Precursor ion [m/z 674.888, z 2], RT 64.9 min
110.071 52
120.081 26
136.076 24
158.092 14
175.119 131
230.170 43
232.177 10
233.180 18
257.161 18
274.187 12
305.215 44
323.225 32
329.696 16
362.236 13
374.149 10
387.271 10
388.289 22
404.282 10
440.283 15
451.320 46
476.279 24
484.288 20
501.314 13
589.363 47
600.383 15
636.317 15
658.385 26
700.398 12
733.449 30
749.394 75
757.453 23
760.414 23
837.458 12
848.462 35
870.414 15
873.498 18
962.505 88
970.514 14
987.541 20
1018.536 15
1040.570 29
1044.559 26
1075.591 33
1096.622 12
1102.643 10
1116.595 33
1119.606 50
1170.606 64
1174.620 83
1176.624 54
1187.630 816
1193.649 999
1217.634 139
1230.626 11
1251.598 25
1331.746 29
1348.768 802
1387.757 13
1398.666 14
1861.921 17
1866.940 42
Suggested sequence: [TMTpro]-GNLC[Carbamidomethyl]VNIVR
Chance of being right: 0.90
Could also be: none
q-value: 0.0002
Source protein: Complement C1q subcomponent subunit B (C1qb, P31721)
Taxon: Rattus norvegicus
Fragment ions:
mz,ion
158.092,y1-NH3
175.119,y1
257.161,y2-NH3
274.187,y2
305.215,intact tag
362.236,b1
387.271,y3
476.279,b2
484.288,y4-NH3
501.314,y4
589.363,b3
600.383,y5
749.394,b4
760.414,y6
848.462,b5
873.498,y7
962.505,b6
970.514,y8-NH3
987.541,y8
1075.591,b7
1348.768,p

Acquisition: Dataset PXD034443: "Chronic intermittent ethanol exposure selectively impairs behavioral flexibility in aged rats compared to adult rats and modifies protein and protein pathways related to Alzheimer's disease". The specimen is from Rattus norvegicus. Sample details: material: hippocampus; time: young adult (8 weeks old at start); tmt mix: ethanol gavage and water gavage rats; fraction: 7. The peptides come from proteins digested with trypsin. What were the spectra measured on? Q Exactive HF.